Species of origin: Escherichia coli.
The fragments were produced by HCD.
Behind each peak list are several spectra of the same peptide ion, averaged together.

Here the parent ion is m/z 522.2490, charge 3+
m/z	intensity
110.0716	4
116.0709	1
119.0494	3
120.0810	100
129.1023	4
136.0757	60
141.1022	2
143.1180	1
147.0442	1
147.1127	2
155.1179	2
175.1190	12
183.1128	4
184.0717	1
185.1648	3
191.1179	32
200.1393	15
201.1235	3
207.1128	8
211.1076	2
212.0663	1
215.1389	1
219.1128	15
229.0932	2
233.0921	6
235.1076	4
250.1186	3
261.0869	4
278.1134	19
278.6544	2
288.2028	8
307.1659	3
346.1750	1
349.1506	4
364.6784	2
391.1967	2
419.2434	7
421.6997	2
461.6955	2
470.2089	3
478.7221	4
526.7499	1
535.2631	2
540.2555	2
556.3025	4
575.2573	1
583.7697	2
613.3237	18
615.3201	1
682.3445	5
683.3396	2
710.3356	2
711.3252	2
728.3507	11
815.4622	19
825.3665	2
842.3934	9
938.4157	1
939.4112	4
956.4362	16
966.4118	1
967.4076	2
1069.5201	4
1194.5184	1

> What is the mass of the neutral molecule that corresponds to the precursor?
(m/z − 1.00728) × 3 = 1563.725 Da.

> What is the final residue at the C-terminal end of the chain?
Arginine, symbol R.

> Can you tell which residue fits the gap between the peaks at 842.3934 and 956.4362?
The residue matching the gap of 114.0428 is asparagine (N), residue mass 114.0429.

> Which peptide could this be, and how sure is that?
1. FAYNINNN[+0.9840]GHMLR (0.99)

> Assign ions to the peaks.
[(120.0810, "immonium F"), (136.0757, "immonium Y"), (191.1179, "a2"), (278.1134, "internal YN"), (613.3237, "y5"), (956.4362, "y8"), (219.1128, "b2"), (175.1190, "y1"), (728.3507, "y6"), (842.3934, "y7"), (207.1128, "internal AY-CO"), (288.2028, "y2"), (419.2434, "y3"), (939.4112, "y8-NH3"), (1069.5201, "y9"), (349.1506, "internal AYN"), (478.7221, "y8²⁺"), (110.0716, "immonium H"), (235.1076, "internal AY"), (556.3025, "y4"), (307.1659, "y5²⁺"), (470.2089, "y8-NH3²⁺"), (250.1186, "internal YN-CO"), (364.6784, "y6²⁺"), (535.2631, "y9²⁺"), (825.3665, "y7-NH3"), (421.6997, "y7²⁺"), (278.6544, "y4²⁺"), (711.3252, "y6-NH3"), (391.1967, "internal YNI"), (583.7697, "y10-NH3²⁺"), (229.0932, "internal NN"), (526.7499, "y9-NH3²⁺")]

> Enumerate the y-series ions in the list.
y1, y2, y3, y4, y5, y6, y7, y8 and y9.